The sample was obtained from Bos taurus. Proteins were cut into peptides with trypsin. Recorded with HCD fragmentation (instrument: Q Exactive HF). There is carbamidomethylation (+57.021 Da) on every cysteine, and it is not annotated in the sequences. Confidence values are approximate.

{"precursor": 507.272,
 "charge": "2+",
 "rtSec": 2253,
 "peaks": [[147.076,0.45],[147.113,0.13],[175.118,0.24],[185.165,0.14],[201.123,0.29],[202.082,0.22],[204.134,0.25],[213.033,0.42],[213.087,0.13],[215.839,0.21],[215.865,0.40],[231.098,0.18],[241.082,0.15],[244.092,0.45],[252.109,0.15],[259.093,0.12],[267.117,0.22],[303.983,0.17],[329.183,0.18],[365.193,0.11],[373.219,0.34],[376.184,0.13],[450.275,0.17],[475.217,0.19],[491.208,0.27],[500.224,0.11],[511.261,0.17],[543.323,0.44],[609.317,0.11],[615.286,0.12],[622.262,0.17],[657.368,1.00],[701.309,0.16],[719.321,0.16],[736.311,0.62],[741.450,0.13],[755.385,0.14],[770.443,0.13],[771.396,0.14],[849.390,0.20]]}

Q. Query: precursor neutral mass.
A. Using (m/z − 1.00728) × 2, the mass is 1012.529 Da.

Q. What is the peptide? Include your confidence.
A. GADINGLPTR [99%]

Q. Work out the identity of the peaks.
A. {"657.368": "y6", "244.092": "b3", "543.323": "y5", "373.219": "y3", "175.118": "y1", "329.183": "y6²⁺", "770.443": "y7"}

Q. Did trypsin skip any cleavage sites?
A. The peptide contains none.

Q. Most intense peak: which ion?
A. m/z 657.368 is due to y6, that is, the last 6 residues (NGLPTR), charge 1+.